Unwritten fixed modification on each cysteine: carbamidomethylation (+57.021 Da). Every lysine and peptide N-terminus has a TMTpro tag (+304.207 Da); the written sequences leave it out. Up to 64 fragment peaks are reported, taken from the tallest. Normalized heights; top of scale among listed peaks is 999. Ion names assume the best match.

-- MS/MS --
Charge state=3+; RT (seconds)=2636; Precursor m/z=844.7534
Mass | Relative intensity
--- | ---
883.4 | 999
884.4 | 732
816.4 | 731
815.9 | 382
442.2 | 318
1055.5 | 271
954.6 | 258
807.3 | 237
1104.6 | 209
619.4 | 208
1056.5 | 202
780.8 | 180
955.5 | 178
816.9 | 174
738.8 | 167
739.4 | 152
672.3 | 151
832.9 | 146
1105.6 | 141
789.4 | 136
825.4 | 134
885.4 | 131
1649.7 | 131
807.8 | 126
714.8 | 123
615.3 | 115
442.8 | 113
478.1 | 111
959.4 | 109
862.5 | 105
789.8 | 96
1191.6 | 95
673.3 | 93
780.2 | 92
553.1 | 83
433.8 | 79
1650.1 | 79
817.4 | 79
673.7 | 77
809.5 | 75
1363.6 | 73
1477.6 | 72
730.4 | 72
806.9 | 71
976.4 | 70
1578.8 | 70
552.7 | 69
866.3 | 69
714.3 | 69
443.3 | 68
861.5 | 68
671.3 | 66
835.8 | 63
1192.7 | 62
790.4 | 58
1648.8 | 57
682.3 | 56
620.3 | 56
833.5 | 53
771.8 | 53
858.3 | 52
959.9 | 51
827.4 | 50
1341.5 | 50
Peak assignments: 884.4 (y8) | 442.8 (y8²⁺) | 955.5 (y9) | 478.1 (y9²⁺) | 1056.5 (y10) | 671.3 (y13²⁺) | 714.8 (y14²⁺) | 835.8 (y17²⁺) | 619.4 (b4) | 861.5 (b6) | 976.4 (b7) | 1104.6 (b9) | 1191.6 (b10) | 682.3 (b12²⁺) | 738.8 (b13²⁺) | 789.4 (b14²⁺) | 866.3 (y8-H2O) | 959.4 (b7-NH3) | 833.5 (a6) | 815.9 (b15-H2O²⁺ or b15-NH3²⁺) | 620.3 (b4+i) | 885.4 (y8+i) | 1105.6 (b9+i) | 1192.7 (b10+i)
Best match: GSAVNQDGASNGLTAPNGPSQER with an M+1 precursor (prob. 0.50) / GSATNQDGASNGLTAPNGPSQQR (prob. 0.35)

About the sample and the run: Source organism: Streptomyces formicae. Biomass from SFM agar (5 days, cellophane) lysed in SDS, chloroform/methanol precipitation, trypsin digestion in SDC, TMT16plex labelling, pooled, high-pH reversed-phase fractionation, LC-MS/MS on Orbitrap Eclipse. Recorded for this sample: material: whole-cell biomass; medium: SFM agar; time: 5 days growth. Peptides were generated by digestion with trypsin. MS/MS on Orbitrap Eclipse, fragmentation by CID. Low-resolution MS/MS; allow 0.5 m/z on fragment masses.